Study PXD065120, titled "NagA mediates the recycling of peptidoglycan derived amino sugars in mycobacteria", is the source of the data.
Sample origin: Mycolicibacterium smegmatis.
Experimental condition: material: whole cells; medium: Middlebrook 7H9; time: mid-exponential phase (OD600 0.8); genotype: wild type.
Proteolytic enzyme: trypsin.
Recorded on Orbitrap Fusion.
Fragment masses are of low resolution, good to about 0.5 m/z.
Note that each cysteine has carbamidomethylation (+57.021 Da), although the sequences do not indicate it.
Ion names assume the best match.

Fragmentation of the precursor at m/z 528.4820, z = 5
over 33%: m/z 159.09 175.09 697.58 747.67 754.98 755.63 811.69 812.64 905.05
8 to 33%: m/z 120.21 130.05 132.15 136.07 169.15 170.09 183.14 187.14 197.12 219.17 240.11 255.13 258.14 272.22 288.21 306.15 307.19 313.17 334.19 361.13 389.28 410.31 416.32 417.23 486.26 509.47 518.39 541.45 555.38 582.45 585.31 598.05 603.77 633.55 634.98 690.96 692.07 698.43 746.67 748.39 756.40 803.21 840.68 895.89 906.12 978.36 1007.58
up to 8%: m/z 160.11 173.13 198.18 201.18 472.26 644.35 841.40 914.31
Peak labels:
y3 416.32
y5 644.35
y8 1007.58
y9++ 582.45
y11++ 697.58
y12++ 754.98
y13++ 811.69
y13+++ 541.45
y15++ 978.36
b2 201.18
b3 258.14
b4 389.28
b5 486.26
b6 585.31
b2-H2O 183.14
b3-H2O 240.11
a2 173.13
F immonium 120.21
W immonium 159.09
Top hit: LSGMPVVFWLDTERPHEVELRK
Estimated confidence: 99%
Monoisotopic mass: 2637.3737 Da; Precursor mass error: -0.0 ppm; Matched intensity: 37%; Bonds covered: 13 of 21; Protein: Isocitrate dehydrogenase [NADP] (MSMEG_1654, A0QSZ3); Position in protein: 482-503; Protein's organism: Mycolicibacterium smegmatis; Precursor neutral mass: 2637.374 Da